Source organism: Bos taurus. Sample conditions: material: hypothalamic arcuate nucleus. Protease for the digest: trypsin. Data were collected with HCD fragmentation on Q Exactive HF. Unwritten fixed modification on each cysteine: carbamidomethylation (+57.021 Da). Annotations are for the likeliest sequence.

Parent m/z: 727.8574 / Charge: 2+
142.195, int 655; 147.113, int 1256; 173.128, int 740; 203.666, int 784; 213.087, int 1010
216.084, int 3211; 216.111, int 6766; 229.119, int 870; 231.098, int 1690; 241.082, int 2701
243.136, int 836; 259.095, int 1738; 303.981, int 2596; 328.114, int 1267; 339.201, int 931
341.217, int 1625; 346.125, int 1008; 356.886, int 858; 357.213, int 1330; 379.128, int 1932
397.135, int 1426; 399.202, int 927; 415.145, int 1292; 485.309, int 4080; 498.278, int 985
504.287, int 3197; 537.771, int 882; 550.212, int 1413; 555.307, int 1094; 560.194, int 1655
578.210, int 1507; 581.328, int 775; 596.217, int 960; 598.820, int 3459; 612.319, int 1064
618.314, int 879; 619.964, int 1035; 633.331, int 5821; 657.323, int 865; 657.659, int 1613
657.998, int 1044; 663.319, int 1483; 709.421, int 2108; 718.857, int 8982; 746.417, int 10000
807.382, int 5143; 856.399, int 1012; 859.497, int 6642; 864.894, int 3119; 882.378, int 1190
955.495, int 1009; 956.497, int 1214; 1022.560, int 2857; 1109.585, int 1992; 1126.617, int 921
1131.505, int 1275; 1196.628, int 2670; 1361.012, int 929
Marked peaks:
- y1, 147.11
- y4, 504.29
- y5, 633.33
- y6, 746.42
- y7, 859.50
- y8, 1022.56
- y9, 1109.59
- y9^2+, 555.31
- y10, 1196.63
- y10^2+, 598.82
- b2, 259.10
- b3, 346.13
- b5, 596.22
- b2-H2O, 241.08
- b3-H2O, 328.11
- b4-H2O, 415.15
- b5-H2O, 578.21
- a2, 231.10
- parent-H2O^2+, 718.86
- internal-LE, 243.14
ID: EESSYILESNRK - secure
PTMs: none
Calculated monoisotopic mass: 1453.7049 Da
Precursor mass error: -3.2 ppm
Matched intensity: 50%
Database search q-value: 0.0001
Source protein: RUN and FYVE domain containing 3 (RUFY3, A0AAA9SSG8)
Protein's organism: Bos taurus
Measured neutral mass: 1453.700 Da